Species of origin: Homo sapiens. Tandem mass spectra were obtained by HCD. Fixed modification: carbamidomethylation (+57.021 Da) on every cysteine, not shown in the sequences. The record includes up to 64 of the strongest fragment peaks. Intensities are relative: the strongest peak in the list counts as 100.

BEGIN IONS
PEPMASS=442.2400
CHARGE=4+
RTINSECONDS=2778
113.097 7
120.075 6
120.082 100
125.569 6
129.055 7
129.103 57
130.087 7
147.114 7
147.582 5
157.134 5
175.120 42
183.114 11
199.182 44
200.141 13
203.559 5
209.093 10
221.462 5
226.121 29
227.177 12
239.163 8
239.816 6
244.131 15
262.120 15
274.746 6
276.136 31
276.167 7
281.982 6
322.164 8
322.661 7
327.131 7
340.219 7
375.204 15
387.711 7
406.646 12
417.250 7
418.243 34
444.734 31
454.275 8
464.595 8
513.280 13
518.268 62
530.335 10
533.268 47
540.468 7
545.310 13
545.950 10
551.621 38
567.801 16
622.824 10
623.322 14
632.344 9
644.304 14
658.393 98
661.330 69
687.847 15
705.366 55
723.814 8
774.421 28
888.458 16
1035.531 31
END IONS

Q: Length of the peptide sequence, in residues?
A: Residues: 14.

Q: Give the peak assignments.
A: 175.120 y1, 418.243 y3, 533.268 y4, 661.330 y5, 774.421 y6, 387.711 y6++, 888.458 y7, 444.734 y7++, 1035.531 y8, 518.268 y8++, 567.801 y9++, 705.366 y11++, 513.280 y12+++, 551.621 y13+++, 632.344 b5, 644.304 y5-NH3, 322.164 y5-H2O++, 622.824 y10-H2O++, 623.322 y10-NH3++, 244.131 b4-NH3++, 262.120 int(FN), 276.136 int(FQ), 375.204 int(FQV), 120.082 immonium F

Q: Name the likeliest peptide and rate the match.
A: LDKFQVFNIQDKDR (99%)

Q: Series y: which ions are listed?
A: y1, y3, y4, y5, y6, y7, y8, y9, y11, y12 and y13.

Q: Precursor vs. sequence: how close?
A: Theoretical m/z 442.2362; mass error +8.5 ppm.

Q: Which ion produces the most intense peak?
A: m/z 120.082 is assigned as immonium F, that is, the immonium ion of phenylalanine.